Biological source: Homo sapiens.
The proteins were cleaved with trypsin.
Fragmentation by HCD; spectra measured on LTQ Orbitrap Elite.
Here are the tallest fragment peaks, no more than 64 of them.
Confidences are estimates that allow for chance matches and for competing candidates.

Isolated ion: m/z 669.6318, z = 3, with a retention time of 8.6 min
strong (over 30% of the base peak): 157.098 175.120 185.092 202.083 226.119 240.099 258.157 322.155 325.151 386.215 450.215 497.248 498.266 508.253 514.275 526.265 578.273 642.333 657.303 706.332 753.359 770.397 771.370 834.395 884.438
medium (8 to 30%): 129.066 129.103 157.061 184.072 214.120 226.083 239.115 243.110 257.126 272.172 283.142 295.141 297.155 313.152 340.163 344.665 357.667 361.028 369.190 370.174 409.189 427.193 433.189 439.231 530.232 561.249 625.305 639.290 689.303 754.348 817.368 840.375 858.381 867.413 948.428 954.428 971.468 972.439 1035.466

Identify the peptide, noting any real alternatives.
- SPQGGVMGGSNSNQQQQM[+15.9949]R | 99%

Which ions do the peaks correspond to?
175.120 -> y1, 322.155 -> y2, 450.215 -> y3, 578.273 -> y4, 706.332 -> y5, 834.395 -> y6, 948.428 -> y7, 1035.466 -> y8, 185.092 -> b2, 313.152 -> b3, 370.174 -> b4, 427.193 -> b5, 526.265 -> b6, 657.303 -> b7, 858.381 -> b10, 258.157 -> y2-CH4SO, 386.215 -> y3-CH4SO, 433.189 -> y3-NH3, 514.275 -> y4-CH4SO, 561.249 -> y4-NH3, 642.333 -> y5-CH4SO, 689.303 -> y5-NH3, 770.397 -> y6-CH4SO, 817.368 -> y6-NH3, 884.438 -> y7-CH4SO, 971.468 -> y8-CH4SO, 295.141 -> b3-H2O, 409.189 -> b5-H2O, 508.253 -> b6-H2O, 639.290 -> b7-H2O, 840.375 -> b10-H2O, 157.098 -> a2, 498.266 -> a6, 184.072 -> SN-H2O internal, 202.083 -> SN internal, 214.120 -> GGV internal, 226.119 -> PQ internal, 243.110 -> NQ internal, 257.126 -> QQ internal, 283.142 -> PQG internal, 340.163 -> PQGG internal, 439.231 -> PQGGV internal

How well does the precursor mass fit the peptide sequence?
The calculated value is m/z 669.6304, and the resulting error is +2.1 ppm.

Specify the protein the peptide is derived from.
Transcriptional coactivator YAP1 (YAP1, P46937), residues 289 to 307.